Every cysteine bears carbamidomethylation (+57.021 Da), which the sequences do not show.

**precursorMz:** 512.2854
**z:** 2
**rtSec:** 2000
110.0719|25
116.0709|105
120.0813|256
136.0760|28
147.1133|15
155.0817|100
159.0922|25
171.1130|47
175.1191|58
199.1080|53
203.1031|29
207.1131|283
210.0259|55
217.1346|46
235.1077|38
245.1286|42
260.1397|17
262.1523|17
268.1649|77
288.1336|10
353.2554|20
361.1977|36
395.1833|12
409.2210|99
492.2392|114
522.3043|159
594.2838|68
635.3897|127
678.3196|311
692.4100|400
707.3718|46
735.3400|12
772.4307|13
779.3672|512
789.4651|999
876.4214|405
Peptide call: SFPGLLFSR
Match probability: 0.99
Modified residues: none
Elemental formula: C49H74N12O12
Calculated mass: 1022.5549 Da
Share of listed intensity explained: 58%
Bonds covered: 7 of 8
Organism: Acanthamoeba castellanii
Order not shown by the fragments: S1-F2
Assignments:
175.1191 → y1
262.1523 → y2
409.2210 → y3
522.3043 → y4
635.3897 → y5
692.4100 → y6
789.4651 → y7
235.1077 → b2
245.1286 → y2-NH3
772.4307 → y7-NH3
207.1131 → a2
155.0817 → internal PG
171.1130 → internal GL
268.1649 → internal PGL
120.0813 → F immonium

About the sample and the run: The sample under study is from Acanthamoeba castellanii str. Neff. Experimental condition: strain: Neff; material: purified mature cyst walls. Protease for the digest: trypsin.